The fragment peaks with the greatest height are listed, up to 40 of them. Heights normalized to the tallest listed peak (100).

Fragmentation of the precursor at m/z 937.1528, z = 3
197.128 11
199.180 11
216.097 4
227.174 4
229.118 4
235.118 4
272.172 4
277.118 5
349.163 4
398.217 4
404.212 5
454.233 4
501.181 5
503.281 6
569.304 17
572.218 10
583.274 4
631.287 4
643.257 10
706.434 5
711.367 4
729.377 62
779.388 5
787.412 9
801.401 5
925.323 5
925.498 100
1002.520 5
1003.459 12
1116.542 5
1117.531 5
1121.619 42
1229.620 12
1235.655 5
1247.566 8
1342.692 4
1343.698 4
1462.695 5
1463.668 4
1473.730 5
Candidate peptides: {"LIPHNPNAGLSDLMTNPVPVPEVQEK": "good"}
PTMs: none | Formula: C124H201N33O39S | Calculated mass: 2808.4480 Da | Intensity explained: 69% | Bonds covered: 10 of 25 | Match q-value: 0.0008 | Source protein: Ryanodine receptor 2 (Ryr2, E9Q401) | Location: 4392-4417 | Neutral mass: 2808.437 Da
Annotated peaks: y8 (925.498); y6 (729.377); y10 (1121.619); b12 (1229.620); a2 (199.180); PV internal (197.128); y4 (503.281); y11 (1235.655); y3 (404.212); b14 (1473.730); b15-NH3++ (779.388); b2 (227.174); PH internal (235.118); b13 isotope (1343.698); TN internal (216.097); y6-H2O (711.367); b13 (1342.692); DL internal (229.118); PHN internal (349.163)

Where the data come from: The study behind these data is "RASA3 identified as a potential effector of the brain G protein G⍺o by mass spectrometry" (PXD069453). The sample is from Mus musculus. Sample conditions: material: whole brain lysate immunoprecipitate; treatment: anti-Gαo IP, GDP; dose: 100 µM nucleotide; extract: gel plug in-gel tryptic digest. Digestion: trypsin. The data come from Q Exactive Plus.